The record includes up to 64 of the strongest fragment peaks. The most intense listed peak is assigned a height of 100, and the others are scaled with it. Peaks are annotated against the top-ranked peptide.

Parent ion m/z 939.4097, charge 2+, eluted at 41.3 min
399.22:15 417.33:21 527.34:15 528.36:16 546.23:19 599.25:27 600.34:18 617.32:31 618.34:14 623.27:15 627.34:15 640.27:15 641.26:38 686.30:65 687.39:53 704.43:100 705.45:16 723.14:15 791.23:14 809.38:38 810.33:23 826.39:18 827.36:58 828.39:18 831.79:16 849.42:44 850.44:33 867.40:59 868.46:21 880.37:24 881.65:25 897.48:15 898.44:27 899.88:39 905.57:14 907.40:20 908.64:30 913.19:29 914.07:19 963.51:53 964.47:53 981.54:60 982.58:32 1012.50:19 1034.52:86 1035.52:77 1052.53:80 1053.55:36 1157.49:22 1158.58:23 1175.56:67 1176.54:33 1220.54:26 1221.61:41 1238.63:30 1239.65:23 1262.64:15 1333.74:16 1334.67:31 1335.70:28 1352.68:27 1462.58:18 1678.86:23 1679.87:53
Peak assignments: y3-H2O at 399.22 | y3 at 417.33 | y4-H2O at 528.36 | y4 at 546.23 | y5-H2O at 599.25 | y5 at 617.32 | y5 M+1 at 618.34 | b6-NH3 at 623.27 | b6 at 640.27 | y6 at 704.43 | y6 M+1 at 705.45 | b7-NH3 at 809.38 | b7-NH3 M+1 at 810.33 | b7 at 826.39 | y7-H2O at 849.42 | y7 at 867.40 | y7 M+1 at 868.46 | b8-NH3 at 880.37 | b8 at 897.48 | y8 at 981.54 | y8 M+1 at 982.58 | y9 at 1052.53 | y9 M+1 at 1053.55 | b10-NH3 at 1157.49 | y10-H2O at 1220.54 | y10 at 1238.63 | y10 M+1 at 1239.65 | y11 at 1352.68 | y14 at 1678.86
Suggested sequence: QASE[Dehydrated]QNWANYSAEQNR
Confidence in the match: tentative
Other possibilities: QAS[Dehydrated]EQNWANYSAEQNR, doubtful

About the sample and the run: Organisms in this study: Mus musculus and Rattus norvegicus. Conditions of this sample: material: brain membrane fraction; treatment: affinity purification with anti-NXPH3; method: Orbitrap Elite, CID top10. Digestion protease: trypsin. Fragmented using CID. Expect fragment mass errors of up to 0.5 m/z.